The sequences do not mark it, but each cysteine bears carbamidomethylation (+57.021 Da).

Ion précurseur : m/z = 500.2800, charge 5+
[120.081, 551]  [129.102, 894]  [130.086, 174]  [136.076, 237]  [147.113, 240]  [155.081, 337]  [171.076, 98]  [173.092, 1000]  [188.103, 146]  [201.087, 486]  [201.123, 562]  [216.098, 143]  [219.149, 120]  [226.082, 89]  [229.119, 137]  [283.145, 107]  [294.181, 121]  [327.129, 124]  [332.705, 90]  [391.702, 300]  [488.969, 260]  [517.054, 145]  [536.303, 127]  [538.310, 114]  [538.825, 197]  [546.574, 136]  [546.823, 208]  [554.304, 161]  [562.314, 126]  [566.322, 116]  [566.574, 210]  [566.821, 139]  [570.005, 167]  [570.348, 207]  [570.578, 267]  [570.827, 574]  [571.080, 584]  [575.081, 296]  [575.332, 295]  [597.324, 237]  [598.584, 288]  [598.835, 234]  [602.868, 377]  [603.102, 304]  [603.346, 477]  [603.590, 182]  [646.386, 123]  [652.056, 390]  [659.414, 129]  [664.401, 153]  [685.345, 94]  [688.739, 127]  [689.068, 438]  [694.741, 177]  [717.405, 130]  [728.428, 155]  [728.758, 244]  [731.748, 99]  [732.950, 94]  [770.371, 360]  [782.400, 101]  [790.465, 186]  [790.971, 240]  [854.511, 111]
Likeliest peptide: AENTQFVKDFLKGNIKKELFK
Confidence in the match: 0.99
Modifications: none
Theoretical neutral mass: 2496.3740 Da
Mass error: -4.2 ppm
Share of listed intensity explained: 42%
Species: Homo sapiens
Observed mass: 2496.364 Da
Interpreted peaks:
m/z 173.092: a2
m/z 129.102: y1-H2O
m/z 120.081: immonium F
m/z 201.087: b2
m/z 652.056: y16³⁺
m/z 602.868: y10²⁺
m/z 488.969: y12³⁺
m/z 728.758: y18³⁺ iso1
m/z 790.971: y13²⁺ iso1
m/z 147.113: y1
m/z 538.825: y9²⁺
m/z 790.465: y13²⁺
m/z 694.741: y17³⁺
m/z 130.086: y1-NH3
m/z 570.005: y14³⁺
m/z 728.428: y18³⁺
m/z 664.401: y5
m/z 659.414: y11²⁺
m/z 536.303: y4
m/z 646.386: y5-H2O
m/z 294.181: y2
m/z 854.511: y14²⁺
m/z 732.950: y12²⁺
m/z 332.705: y5²⁺

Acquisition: Organism(s): Homo sapiens. enzyme=trypsin. Ions fragmented via HCD.